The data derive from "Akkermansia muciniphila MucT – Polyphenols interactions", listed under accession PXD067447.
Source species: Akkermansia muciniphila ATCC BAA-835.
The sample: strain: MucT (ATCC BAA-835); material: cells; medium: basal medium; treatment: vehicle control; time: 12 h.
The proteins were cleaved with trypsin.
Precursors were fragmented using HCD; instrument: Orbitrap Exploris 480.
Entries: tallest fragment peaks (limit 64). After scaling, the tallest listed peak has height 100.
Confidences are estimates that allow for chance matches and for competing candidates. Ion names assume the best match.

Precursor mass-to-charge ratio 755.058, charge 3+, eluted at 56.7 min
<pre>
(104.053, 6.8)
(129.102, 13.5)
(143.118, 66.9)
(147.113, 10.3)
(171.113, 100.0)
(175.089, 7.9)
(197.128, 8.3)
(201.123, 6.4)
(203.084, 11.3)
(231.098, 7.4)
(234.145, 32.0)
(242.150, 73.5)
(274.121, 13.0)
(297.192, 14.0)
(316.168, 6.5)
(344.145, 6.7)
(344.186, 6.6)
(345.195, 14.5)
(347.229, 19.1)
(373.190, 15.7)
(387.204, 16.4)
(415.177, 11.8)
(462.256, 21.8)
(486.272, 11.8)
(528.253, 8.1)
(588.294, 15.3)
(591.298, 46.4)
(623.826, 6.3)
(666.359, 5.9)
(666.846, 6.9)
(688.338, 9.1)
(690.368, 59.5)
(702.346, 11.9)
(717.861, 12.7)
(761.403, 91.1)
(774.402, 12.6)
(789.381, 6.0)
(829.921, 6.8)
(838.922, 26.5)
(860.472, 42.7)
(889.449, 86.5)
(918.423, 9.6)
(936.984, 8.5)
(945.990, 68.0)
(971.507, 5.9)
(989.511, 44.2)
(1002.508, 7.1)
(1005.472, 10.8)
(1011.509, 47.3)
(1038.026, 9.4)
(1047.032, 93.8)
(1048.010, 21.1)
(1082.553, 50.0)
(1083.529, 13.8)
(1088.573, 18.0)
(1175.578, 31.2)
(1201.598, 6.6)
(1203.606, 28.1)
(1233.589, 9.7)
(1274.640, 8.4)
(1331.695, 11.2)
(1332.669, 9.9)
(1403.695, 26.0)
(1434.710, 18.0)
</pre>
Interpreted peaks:
- 147.11: y1
- 234.15: y2
- 347.23: y3
- 462.26: y4
- 591.30: y5
- 690.37: y6
- 761.40: y7
- 860.47: y8
- 989.51: y9
- 1088.57: y10
- 1203.61: y11
- 1331.70: y12
- 666.36: y12(2+)
- 1434.71: y13
- 717.86: y13(2+)
- 774.40: y14(2+)
- 838.92: y15(2+)
- 889.45: y16(2+)
- 945.99: y17(2+)
- 1011.51: y18(2+)
- 1047.03: y19(2+)
- 1082.55: y20(2+)
- 171.11: b2
- 242.15: b3
- 373.19: b4
- 486.27: b5
- 1175.58: b11
- 588.29: b11(2+)
- 1274.64: b12
- 1403.70: b13
- 702.35: b13(2+)
- 129.10: y1-18
- 971.51: y9-18
- 829.92: y15-18(2+)
- 936.98: y17-18(2+)
- 1002.51: y18-18(2+)
- 1038.03: y19-18(2+)
- 143.12: a2
- 345.20: a4
- 175.09: int AM-28
- 201.12: int IS
- 203.08: int AM
- 231.10: int TE
- 274.12: int AAM
- 316.17: int AML
- 344.15: int DVE
- 387.20: int AAML
- 104.05: imm. M
Assignment: VAAMLTELCKDVEVAVEDISK (prob. 99%)
Formula: C97H167N23O34S2
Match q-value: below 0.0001
Source protein: Transcriptional regulator, MarR family with acetyltransferase activity (Amuc_0834, B2UQD2)
Neutral mass: 2262.152 Da
Order taken from the database: none